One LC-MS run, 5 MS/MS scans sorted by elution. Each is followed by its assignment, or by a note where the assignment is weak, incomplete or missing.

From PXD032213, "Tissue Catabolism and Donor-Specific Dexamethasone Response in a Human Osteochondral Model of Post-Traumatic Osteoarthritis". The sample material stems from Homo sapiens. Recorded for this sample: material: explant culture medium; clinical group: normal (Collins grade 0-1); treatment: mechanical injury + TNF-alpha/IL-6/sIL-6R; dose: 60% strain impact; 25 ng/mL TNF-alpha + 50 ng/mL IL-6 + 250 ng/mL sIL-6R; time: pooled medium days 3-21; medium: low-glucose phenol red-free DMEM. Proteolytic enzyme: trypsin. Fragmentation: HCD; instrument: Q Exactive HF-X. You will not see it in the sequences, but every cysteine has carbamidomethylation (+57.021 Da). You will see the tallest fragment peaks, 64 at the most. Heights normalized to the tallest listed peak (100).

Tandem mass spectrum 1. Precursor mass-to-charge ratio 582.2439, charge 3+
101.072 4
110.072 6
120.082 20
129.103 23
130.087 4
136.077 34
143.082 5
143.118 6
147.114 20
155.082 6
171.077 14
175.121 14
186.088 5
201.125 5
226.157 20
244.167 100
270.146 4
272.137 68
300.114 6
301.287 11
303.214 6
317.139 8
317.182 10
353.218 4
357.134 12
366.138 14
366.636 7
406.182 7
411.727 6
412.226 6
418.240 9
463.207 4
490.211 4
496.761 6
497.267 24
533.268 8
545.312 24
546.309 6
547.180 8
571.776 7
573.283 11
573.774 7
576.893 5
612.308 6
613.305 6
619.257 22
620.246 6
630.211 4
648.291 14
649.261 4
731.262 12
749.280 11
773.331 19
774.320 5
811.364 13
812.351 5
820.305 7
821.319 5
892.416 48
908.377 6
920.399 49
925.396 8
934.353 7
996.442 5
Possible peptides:
- M(+15.99)WCAT(-18.01)TANYDDDRK - 45%
- M(+15.99)WCATT(-18.01)ANYDDDRK - 25%
- MW(+15.99)CAT(-18.01)TANYDDDRK - 15%
- other - 15%
The site of the modification is ambiguous.
Explained peaks for the first candidate: [(129.103, "y1-H2O"), (130.087, "y1-NH3"), (136.077, "immonium Y"), (147.114, "y1"), (303.214, "y2"), (406.182, "y6++"), (418.240, "y3"), (463.207, "y7++"), (490.211, "y8-NH3++"), (533.268, "y4"), (547.180, "b4-H2O"), (630.211, "b5-H2O"), (648.291, "y5"), (731.262, "b6-H2O"), (749.280, "b6"), (811.364, "y6"), (820.305, "b7"), (908.377, "y7-NH3"), (925.396, "y7"), (934.353, "b8"), (996.442, "y8")]

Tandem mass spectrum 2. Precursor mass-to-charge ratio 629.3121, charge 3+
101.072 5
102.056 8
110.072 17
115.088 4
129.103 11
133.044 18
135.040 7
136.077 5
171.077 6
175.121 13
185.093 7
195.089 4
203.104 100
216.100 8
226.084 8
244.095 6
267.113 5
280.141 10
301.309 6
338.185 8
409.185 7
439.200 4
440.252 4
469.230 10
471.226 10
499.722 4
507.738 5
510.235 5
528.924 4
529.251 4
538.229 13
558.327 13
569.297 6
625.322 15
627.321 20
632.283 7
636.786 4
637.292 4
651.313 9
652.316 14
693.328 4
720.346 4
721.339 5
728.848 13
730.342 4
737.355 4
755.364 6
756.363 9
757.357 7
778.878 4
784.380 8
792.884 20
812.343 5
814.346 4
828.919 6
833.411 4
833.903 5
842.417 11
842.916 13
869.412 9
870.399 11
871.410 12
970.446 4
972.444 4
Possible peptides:
- KPVDEYKDCHLAQVPS - 90%
Explained intensity: 45%
Bond coverage: 7 of 15
Explained peaks: [(101.072, "immonium Q"), (102.056, "immonium E"), (110.072, "immonium H"), (133.044, "immonium C(cam)"), (136.077, "immonium Y"), (185.093, "y2-H2O"), (203.104, "y2"), (440.252, "b4"), (569.297, "b5"), (636.786, "b10++"), (637.292, "b10++ isotope"), (693.328, "b11++"), (720.346, "b12-NH3++"), (728.848, "b12++"), (792.884, "b13++"), (833.411, "b14-H2O++"), (833.903, "b14-NH3++"), (842.417, "b14++"), (842.916, "b14++ isotope"), (870.399, "y15-H2O++")]

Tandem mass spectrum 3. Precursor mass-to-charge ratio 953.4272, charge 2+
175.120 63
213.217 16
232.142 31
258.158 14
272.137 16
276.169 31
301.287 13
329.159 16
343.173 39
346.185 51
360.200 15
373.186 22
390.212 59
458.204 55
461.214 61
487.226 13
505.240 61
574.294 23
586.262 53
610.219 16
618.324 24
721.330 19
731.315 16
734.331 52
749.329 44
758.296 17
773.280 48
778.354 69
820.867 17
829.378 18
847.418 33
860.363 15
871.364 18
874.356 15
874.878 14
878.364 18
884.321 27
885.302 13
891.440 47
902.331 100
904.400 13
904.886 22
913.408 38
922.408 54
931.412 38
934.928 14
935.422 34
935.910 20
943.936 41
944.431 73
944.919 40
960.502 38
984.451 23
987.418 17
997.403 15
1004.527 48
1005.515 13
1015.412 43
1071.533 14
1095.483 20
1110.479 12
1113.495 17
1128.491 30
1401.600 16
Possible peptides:
- ADRDQYELLCLDNTR + an aluminium ion in place of three protons (+23.958 Da) (site open) - 90%
Explained peaks: [(175.120, "y1"), (258.158, "y2-H2O"), (272.137, "internal DR"), (276.169, "y2"), (343.173, "b3"), (373.186, "y3-NH3"), (390.212, "y3"), (458.204, "b4"), (487.226, "y4-H2O"), (505.240, "y4"), (586.262, "b5"), (618.324, "y5"), (721.330, "a6"), (731.315, "b6-H2O"), (749.329, "b6"), (778.354, "y6"), (884.321, "b7-H2O"), (885.302, "b7-NH3"), (891.440, "y7"), (902.331, "b7"), (944.431, "precursor-H2O++"), (944.919, "precursor-NH3++"), (987.418, "a8"), (997.403, "b8-H2O"), (1004.527, "y8"), (1015.412, "b8"), (1110.479, "b9-H2O"), (1128.491, "b9"), (1401.600, "b11")]

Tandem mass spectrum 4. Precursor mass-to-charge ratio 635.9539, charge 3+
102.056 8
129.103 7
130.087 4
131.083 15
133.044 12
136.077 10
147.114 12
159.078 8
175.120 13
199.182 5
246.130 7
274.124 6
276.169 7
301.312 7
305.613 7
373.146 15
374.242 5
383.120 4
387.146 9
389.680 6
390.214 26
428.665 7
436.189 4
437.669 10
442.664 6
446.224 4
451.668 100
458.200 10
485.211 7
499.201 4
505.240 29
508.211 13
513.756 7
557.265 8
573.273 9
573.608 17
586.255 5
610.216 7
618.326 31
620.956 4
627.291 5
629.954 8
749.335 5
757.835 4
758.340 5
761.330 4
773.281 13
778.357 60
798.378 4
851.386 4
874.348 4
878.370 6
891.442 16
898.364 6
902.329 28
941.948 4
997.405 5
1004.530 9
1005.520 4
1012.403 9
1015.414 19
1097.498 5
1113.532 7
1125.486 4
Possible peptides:
- ADRDQYELLCLDNTR and an aluminium ion in place of three protons (+23.958 Da), position not fixed by the fragments - 90%
Explained peaks: [(102.056, "immonium E"), (133.044, "immonium C(cam)"), (136.077, "immonium Y"), (159.078, "a2"), (175.120, "y1"), (246.130, "internal LC-CO"), (274.124, "internal LC"), (276.169, "y2"), (305.613, "b5++"), (387.146, "b6++"), (389.680, "y6++"), (390.214, "y3"), (442.664, "b7-H2O++"), (446.224, "y7++"), (451.668, "b7++"), (499.201, "b8-H2O++"), (505.240, "y4"), (508.211, "b8++"), (610.216, "b5"), (618.326, "y5"), (629.954, "precursor-H2O+++"), (761.330, "y6-NH3"), (773.281, "b6"), (778.357, "y6"), (851.386, "y13-H2O++"), (891.442, "y7"), (902.329, "b7"), (997.405, "b8-H2O"), (1004.530, "y8"), (1015.414, "b8")]

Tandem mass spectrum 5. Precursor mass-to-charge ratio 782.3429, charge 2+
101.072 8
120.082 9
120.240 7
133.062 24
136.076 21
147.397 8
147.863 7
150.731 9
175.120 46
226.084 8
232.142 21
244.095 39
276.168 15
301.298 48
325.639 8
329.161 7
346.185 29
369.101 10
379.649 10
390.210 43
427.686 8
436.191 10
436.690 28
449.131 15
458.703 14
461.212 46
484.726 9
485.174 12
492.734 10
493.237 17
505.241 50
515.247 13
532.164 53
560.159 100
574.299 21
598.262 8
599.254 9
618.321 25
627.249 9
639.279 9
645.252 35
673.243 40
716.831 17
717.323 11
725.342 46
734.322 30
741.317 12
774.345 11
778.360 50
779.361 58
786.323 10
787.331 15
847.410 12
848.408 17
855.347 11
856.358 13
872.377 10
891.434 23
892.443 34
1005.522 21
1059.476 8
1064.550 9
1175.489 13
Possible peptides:
- DQYELLCLDNTR, carrying an aluminium ion in place of three protons (+23.958 Da) at an undetermined site - 90%
Explained peaks: [(101.072, "immonium Q"), (136.076, "immonium Y"), (175.120, "y1"), (226.084, "b2-H2O"), (244.095, "b2"), (276.168, "y2"), (390.210, "y3"), (505.241, "y4"), (532.164, "a4"), (560.159, "b4"), (618.321, "y5"), (645.252, "a5"), (673.243, "b5"), (778.360, "y6"), (786.323, "b6"), (891.434, "y7")]